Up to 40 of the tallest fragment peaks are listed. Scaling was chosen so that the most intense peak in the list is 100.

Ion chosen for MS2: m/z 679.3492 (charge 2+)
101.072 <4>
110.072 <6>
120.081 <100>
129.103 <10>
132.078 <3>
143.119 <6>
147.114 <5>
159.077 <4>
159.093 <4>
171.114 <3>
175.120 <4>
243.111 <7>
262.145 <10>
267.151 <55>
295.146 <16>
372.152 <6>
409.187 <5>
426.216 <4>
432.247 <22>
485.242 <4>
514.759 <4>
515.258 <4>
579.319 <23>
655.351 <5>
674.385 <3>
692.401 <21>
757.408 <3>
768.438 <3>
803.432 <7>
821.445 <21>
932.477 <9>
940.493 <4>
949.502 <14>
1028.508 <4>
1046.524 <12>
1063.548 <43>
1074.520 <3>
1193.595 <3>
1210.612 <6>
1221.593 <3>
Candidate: FFNQELFGLDK 99%
Modified residues: none
Monoisotopic mass: 1356.6714 Da
Error: +9.2 ppm
Matched intensity: 88%
Bonds covered: 9 of 10
Source protein: PrkA serine protein kinase C-terminal domain (DEACI_1900, A0A8S0XBH5)
Organism: Acididesulfobacillus acetoxydans
Precursor neutral mass: 1356.684 Da
Stretches of unproven order: G8-L9
Assignments: 147.114 = y(1)+; 262.145 = y(2)+; 432.247 = y(4)+; 579.319 = y(5)+; 692.401 = y(6)+; 821.445 = y(7)+; 949.502 = y(8)+; 1063.548 = y(9)+; 1210.612 = y(10)+; 295.146 = b(2)+; 409.187 = b(3)+; 129.103 = y(1)-H2O+; 674.385 = y(6)-H2O+; 803.432 = y(7)-H2O+; 932.477 = y(8)-NH3+; 1046.524 = y(9)-NH3+; 1193.595 = y(10)-NH3+; 267.151 = a(2)+; 143.119 = internal GL-CO; 171.114 = internal GL; 243.111 = internal NQ; 372.152 = internal NQE; 485.242 = internal NQEL; 101.072 = immonium Q; 120.081 = immonium F

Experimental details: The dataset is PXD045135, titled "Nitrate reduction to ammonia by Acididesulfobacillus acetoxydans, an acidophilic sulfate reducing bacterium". Material from Acididesulfobacillus acetoxydans was analysed. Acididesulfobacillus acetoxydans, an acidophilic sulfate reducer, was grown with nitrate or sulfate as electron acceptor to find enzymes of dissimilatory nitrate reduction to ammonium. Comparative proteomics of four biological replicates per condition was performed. Sample details: strain: DSM 29876; material: cells; medium: anoxic basal medium with glycerol and yeast extract; time: mid-exponential phase; treatment: nitrate as electron acceptor (20 mM nitrate). Enzymatic digestion was performed using trypsin. The spectra come from Orbitrap Exploris 480, and fragmentation was by HCD.